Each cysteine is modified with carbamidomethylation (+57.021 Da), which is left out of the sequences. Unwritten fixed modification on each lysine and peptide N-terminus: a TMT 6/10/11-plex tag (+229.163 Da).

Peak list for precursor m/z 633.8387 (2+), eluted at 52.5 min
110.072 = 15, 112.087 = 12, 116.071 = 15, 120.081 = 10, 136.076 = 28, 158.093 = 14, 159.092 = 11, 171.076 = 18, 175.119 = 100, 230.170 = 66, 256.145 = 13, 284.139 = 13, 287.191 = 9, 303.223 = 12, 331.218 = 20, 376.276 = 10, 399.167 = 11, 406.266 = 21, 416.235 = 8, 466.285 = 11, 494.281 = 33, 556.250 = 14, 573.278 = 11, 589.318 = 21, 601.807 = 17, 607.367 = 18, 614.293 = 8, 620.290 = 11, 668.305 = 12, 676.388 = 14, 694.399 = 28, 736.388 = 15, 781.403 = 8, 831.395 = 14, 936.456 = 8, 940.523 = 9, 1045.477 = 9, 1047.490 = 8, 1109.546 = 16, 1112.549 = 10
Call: TYISPWDR
Est. probability: 0.99
PTMs: only the fixed ones; Explained intensity: 63%; Protein: Myozenin-1 (Myoz1, Q9JK37); Observed mass: 1265.663 Da; Order taken from the database: P5-D7
What each peak is: y1 (175.119); y4 (573.278); y7 (936.456); b1 (331.218); b2 (494.281); b3 (607.367); b4 (694.399); y1-NH3 (158.093); y4-NH3 (556.250); b4-H2O (676.388); a1 (303.223); a2 (466.285); int. PW-CO (256.145); int. PW (284.139); int. PWD (399.167); R-NH3 immonium (112.087); Y immonium (136.076); W immonium (159.092); whole tag (230.170)

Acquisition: Source organism: Mus musculus. Conditions of this sample: material: skeletal muscle. The peptides come from proteins digested with trypsin. Instrument for these spectra: Q Exactive HF.